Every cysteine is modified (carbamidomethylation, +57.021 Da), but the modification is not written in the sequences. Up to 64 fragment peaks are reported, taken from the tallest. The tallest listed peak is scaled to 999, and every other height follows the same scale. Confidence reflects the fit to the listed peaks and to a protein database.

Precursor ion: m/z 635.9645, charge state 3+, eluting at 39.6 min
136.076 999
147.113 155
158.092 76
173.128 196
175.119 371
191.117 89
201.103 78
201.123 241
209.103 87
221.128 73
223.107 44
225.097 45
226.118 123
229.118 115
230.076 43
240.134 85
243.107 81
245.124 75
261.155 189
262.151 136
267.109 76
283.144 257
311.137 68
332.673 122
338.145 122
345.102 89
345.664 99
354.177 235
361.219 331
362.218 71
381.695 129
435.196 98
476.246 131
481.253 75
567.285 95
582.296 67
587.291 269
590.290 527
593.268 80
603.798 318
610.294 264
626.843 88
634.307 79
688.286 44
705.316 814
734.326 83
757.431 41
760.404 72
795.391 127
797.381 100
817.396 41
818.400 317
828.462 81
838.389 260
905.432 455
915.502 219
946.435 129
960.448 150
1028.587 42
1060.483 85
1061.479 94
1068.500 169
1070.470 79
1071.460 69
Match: TK[Carbamyl]AHEPMYSIDNDVSR - 85%; [Carbamyl]-TKAHEPMYSIDNDVSR - 5%
Same sequence; the site is what is uncertain.
Error: +1.6 ppm
Protein: Dynamin N-terminal domain-containing protein (DPMN_169964, A0A9D4DVC2)
Protein's organism: Dreissena polymorpha
Neutral mass: 1904.872 Da
Order not shown by the fragments: T1-H4
Peak assignments (top candidate): 136.076 is Imm-Y | 705.316 is y6+ | 590.290 is y5+ | 905.432 is y8+ | 175.119 is y1+ | 361.219 is y3+ | 818.400 is y7+ | 610.294 is b5+ | 838.389 is b7+ | 201.123 is internal SI | 354.177 is b6++ | 173.128 is internal SI-CO | 1068.500 is y9+ | 262.151 is y2+ | 476.246 is y4+ | 338.145 is internal AHE | 229.118 is internal ID | 345.664 is b6-NH3++ | 435.196 is internal AHEP | 345.102 is internal DND | 209.103 is internal AH | 593.268 is b5-NH3+ | 1070.470 is b9-H2O+ | 158.092 is y1-NH3+ | 267.109 is internal HE | 481.253 is b4+ | 245.124 is y2-NH3+ | 1071.460 is b9-NH3+ | 582.296 is a5+ | 688.286 is y6-NH3+ | 230.076 is internal DN

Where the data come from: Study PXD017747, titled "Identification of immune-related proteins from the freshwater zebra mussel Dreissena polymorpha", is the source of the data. The sample was obtained from Dreissena polymorpha. Enzymatic digestion was performed using trypsin. Spectra from Q Exactive HF.